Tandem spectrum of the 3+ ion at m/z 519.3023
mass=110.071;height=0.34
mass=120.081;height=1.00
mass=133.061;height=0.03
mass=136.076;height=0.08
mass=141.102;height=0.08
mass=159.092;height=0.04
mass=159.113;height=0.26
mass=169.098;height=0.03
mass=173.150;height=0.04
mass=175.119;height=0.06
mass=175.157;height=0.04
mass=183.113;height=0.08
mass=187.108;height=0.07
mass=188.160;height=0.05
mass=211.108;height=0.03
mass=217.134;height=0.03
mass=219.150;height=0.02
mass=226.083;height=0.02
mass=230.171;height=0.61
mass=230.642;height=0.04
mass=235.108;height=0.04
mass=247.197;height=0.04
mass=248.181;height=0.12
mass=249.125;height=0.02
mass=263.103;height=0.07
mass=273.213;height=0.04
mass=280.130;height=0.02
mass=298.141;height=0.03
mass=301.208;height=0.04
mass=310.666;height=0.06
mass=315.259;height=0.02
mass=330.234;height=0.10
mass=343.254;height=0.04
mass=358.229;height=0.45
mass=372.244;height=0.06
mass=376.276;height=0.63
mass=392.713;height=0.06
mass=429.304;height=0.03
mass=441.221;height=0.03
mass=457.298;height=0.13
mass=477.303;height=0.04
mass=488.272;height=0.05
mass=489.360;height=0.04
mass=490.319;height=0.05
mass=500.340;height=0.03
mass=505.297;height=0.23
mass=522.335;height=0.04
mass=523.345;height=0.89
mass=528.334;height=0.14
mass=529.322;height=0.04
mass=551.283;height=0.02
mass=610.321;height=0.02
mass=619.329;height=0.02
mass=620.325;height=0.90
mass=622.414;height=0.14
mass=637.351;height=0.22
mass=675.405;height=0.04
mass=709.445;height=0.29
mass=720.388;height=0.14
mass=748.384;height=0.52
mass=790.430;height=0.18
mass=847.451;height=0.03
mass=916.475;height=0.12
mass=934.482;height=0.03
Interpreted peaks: 120.081 imm(F) | 159.113 int(VS-CO) | 169.098 int(VS-H2O) | 187.108 int(VS) | 230.171 cleaved tag | 235.108 int(FD-CO) | 263.103 int(FD) | 330.234 a1+ | 358.229 b1+ | 376.276 y1+ | 477.303 a2+ | 488.272 b2-NH3+ | 505.297 b2+ | 523.345 y2+ | 620.325 b3+ | 622.414 y3+ | 709.445 y4+ | 720.388 a4+ | 748.384 b4+ | 847.451 b5+ | 916.475 b6-H2O+ | 934.482 b6+
Likeliest peptide: (+229.16)-QFDQVSVFK(+229.16) - very high, 99%
Modified residues: a TMT 6/10/11-plex tag on the N-terminus and a TMT 6/10/11-plex tag on K9
Elemental formula: C67[13C]8H116N14[15N]2O19
Calculated mass: 1554.8812 Da
Mass error: +2.5 ppm
Matched intensity: 72%
Bonds covered: 8 of 8
Protein: Zinc finger MYM-type protein 4 (ZMYM4, Q5VZL5)
Location: 141-149
Protein's organism: Homo sapiens
Order not shown by the fragments: none

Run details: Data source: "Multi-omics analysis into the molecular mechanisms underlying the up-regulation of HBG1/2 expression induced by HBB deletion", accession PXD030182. This sample is of Homo sapiens origin. Conditions of this sample: strain: HUDEP2; material: cells; mixed conditions: wild type and HBB knockout. Digested with trypsin. Acquired on LTQ Orbitrap with HCD.